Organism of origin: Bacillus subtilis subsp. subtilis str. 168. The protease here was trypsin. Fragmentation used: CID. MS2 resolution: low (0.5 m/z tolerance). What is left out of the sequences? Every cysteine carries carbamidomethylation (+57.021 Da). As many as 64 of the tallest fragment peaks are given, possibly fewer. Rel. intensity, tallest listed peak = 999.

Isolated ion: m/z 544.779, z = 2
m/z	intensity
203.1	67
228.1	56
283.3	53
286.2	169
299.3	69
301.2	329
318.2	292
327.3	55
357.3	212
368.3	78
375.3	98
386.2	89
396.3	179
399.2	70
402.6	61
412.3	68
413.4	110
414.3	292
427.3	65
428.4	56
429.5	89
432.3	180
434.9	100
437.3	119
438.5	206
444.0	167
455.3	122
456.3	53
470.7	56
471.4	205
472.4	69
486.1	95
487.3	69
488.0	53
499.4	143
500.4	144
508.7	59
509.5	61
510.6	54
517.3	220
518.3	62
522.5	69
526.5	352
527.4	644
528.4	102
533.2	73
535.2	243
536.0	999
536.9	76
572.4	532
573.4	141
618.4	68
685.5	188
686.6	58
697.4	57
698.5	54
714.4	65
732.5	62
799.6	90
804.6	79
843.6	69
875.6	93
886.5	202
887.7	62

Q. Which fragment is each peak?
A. {"y3 +PIK": 357.3, "y4 +N": 471.4, "y5 +T": 572.4, "y6 +L": 685.5, "y7 +N": 799.6, "y8 +S": 886.5, "y8²⁺": 444.0, "b2 +SD": 203.1, "b5 +SNL": 517.3, "b6 +T": 618.4, "b7 +N": 732.5, "y8-H2O²⁺": 434.9, "b4-H2O": 386.2, "precursor-H2O²⁺": 536.0, "y4 isotope": 472.4, "b5 isotope": 518.3, "y5 isotope": 573.4, "y6 isotope": 686.6, "y8 isotope": 887.7}

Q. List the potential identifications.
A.
- SDSNLTNPIK	almost certain

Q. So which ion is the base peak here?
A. The peak at m/z 536.0 comes from precursor-H2O²⁺, that is, the whole peptide after loss of water.

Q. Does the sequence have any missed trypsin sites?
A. None were missed.

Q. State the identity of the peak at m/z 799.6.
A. m/z 799.6 is y7: the last 7 residues (NLTNPIK), charge 1+.

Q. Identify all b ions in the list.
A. b2, b5, b6 and b7.